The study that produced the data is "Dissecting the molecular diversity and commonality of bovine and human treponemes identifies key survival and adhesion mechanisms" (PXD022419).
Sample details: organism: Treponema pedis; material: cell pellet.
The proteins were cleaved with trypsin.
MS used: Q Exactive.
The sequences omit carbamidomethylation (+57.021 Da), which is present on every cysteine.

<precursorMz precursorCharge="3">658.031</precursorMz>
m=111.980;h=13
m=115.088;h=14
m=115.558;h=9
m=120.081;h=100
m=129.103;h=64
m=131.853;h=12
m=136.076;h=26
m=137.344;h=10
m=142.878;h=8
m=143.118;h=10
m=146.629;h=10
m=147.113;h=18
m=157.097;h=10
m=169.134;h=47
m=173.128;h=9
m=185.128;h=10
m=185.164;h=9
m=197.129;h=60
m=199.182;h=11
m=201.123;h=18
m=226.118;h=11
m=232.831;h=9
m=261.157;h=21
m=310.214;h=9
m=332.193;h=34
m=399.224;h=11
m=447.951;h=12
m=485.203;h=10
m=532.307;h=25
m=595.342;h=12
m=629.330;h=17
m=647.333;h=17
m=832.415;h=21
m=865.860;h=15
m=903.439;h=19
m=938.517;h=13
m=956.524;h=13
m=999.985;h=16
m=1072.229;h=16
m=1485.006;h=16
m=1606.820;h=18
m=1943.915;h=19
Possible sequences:
- LGVEITFPVIAANDSIANK (90%)
Modified residues: none
Theoretical neutral mass: 1971.0677 Da
Intensity explained: 47%
Cleavages seen: 8 of 18
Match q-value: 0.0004
Peak assignments: immonium F 120.081, y_1-H2O 129.103, y_3 332.193, y_5 532.307, y_2 261.157, y_8 832.415, y_9 903.439, y_1 147.113, y_6-H2O 629.330, y_6 647.333, b_9-H2O 938.517, b_6-H2O 595.342, b_4 399.224, a_2 143.118, internal-PVI 310.214